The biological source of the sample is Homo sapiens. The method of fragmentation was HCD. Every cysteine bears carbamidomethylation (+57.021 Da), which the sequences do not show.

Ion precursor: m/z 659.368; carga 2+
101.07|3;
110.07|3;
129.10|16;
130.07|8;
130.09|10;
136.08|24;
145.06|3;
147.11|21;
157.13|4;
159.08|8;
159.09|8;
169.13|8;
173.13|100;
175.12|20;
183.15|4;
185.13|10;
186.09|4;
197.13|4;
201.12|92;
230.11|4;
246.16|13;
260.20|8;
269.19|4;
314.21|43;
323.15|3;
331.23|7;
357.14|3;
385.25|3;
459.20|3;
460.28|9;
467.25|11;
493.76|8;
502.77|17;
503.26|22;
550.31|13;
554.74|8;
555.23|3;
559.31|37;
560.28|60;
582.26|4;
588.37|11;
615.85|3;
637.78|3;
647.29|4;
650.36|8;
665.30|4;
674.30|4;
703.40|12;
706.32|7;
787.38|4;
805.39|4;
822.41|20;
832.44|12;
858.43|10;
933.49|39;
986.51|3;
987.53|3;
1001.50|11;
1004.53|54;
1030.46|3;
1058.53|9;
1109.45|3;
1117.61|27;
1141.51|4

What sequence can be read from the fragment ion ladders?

A neutral mass of 1316.721 Da follows from the precursor at m/z 659.368 with charge 2+.

y fragments, read from the C-terminus, starting with one water and one proton (19.018):
y1 147.11: +128.09 = K
y2 260.20: +113.09 = L/I
y3 331.23: +71.03 = A
y4 460.28: +129.05 = E
y5 588.37: +128.09 = K
y6 703.40: +115.03 = D
y7 832.44: +129.04 = E
y8 933.49: +101.05 = T
y9 1004.53: +71.04 = A
y10 1117.61: +113.08 = L/I
How far from the last y ion to MH+? 200.12 = a gap that fits L/I + S, or T + V (order open)

Start at 1.007 (a proton) and follow the b series from the N-terminus:
b2 201.12: +200.11 = a gap that fits L/I + S, or T + V (order open)
b3 314.21: +113.09 = L/I
b4 385.25: +71.04 = A
b(n) 1058.53: +673.28 = a gap, left open
From the final b ion to the whole peptide (MH+ minus water): 241.19 = a gap that fits K + L/I (order open)

So far the sequence reads (200.11 Da)LATEDKEALK, with masses in place of the unread parts. Leu and Ile weigh the same, so both are written L.

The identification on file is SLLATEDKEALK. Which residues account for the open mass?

200.11: SL, 200.116 by calculation
Calculated mass 1316.719 Da; observed 1316.721 Da.

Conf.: secure, 99%
Fragment ions:
mz,ion
129.10,y1-H2O
130.09,y1-NH3
147.11,y1
157.13,int(LA-CO)
173.13,a2
185.13,int(LA)
201.12,b2
260.20,y2
314.21,b3
331.23,y3
385.25,b4
460.28,y4
467.25,y8^2
493.76,y9-H2O^2
502.77,y9^2
550.31,y10-H2O^2
559.31,y10^2
588.37,y5
615.85,y11^2
650.36,p-H2O^2
703.40,y6
832.44,y7
933.49,y8
986.51,y9-H2O
1004.53,y9
1058.53,b10
1117.61,y10